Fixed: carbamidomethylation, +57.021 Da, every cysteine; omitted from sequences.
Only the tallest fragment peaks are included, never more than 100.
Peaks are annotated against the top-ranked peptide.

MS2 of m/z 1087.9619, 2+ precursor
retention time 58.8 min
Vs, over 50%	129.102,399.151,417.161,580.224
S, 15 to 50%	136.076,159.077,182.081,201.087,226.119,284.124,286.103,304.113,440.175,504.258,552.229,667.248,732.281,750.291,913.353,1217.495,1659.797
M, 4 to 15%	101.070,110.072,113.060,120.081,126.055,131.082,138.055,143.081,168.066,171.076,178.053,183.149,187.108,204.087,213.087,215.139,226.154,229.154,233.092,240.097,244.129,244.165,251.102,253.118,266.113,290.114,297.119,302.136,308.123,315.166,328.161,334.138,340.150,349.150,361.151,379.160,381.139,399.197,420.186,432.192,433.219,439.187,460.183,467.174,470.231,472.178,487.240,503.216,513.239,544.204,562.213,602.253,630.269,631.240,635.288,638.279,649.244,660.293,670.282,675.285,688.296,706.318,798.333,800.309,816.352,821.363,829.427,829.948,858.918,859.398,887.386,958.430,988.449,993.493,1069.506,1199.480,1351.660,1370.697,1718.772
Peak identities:
imm. Q	101.070
internal-SA-CO	131.082
imm. Y	136.076
internal-AA	143.081
internal-SA	159.077
y1	182.081
b2	201.087
internal-YS-H2O	233.092
internal-YS	251.102
y2	253.118
b3-H2O	284.124
internal-STD-H2O	286.103
internal-GYS-H2O	290.114
b3	302.136
internal-STD	304.113
internal-GYS	308.123
internal-AQQ	328.161
y3	340.150
internal-QGY	349.150
internal-YSQ-H2O	361.151
internal-YSQ	379.160
b4-H2O	399.151
internal-AAQQ	399.197
b4	417.161
internal-STDY	467.174
y4	503.216
a5	552.229
b5-H2O	562.213
b5	580.224
b6-H2O	649.244
b6	667.248
y6-H2O	670.282
y6	688.296
b7-H2O	750.291
y7-H2O	798.333
y7	816.352
y8	887.386
b8-H2O	913.353
y9	958.430
b11-H2O	1199.480
b11	1217.495
Peptide: (ac)-ASTDYSTYSQAAAQQGYSAY (confidence 0.99)
Monoisotopic mass: 2173.9076 Da
Error: +0.7 ppm
Bond coverage: 13 of 19
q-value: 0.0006
Protein's organism: Mus musculus
Stretches of unproven order: A1-S2, T7-A11, Q15-G16

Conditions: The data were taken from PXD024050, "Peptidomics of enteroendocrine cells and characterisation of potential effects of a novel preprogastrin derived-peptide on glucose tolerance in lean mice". The sample was taken from Mus musculus. Undigested sample; no protease applied. The data come from Q Exactive.